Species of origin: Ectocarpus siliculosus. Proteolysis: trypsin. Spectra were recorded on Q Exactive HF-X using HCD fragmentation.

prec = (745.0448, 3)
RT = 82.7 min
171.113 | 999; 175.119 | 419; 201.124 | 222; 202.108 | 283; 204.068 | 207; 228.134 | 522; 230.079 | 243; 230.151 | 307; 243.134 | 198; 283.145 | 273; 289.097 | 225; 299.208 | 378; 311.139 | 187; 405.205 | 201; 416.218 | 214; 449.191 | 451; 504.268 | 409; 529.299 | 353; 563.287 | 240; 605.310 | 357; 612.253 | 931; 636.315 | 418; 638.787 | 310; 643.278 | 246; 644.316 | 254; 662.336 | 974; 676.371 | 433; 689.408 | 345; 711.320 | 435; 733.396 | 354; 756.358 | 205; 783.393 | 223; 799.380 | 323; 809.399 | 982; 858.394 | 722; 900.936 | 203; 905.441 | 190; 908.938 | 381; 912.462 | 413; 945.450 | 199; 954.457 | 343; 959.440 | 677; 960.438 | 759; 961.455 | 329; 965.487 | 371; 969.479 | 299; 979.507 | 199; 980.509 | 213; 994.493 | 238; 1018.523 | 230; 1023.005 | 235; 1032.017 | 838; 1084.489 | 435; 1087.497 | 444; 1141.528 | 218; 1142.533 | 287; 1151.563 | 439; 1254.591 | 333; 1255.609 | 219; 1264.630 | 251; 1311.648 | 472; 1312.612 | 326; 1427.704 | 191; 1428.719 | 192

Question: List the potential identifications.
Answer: GIGVDNLHYLGDGLFGTKELD
Confidence in the match: almost certain

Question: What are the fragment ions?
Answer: 504.27 y(4) | 605.31 y(5) | 662.34 y(6) | 809.40 y(7) | 405.21 y(7)(2+) | 979.51 y(9) | 1151.56 y(11) | 1264.63 y(12) | 1427.70 y(13) | 1032.02 y(19)(2+) | 171.11 b(2) | 228.13 b(3) | 969.48 b(9) | 1254.59 b(12) | 1311.65 b(13) | 644.32 y(6)-H2O | 945.45 y(17)-NH3(2+) | 994.49 y(18)-H2O(2+) | 1023.01 y(19)-H2O(2+) | 230.08 int(GDG) | 980.51 y(9)+i | 1428.72 y(13)+i

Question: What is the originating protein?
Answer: PUA domain-containing protein (Esi_0129_0003, D8LE03), residues 161 to 181.

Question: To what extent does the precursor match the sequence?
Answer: m/z calculated: 745.0427. Resulting error: +2.8 ppm.

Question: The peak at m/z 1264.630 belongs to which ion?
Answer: m/z 1264.630 is identified as y(12), representing the last 12 residues (LGDGLFGTKELD), charge 1+.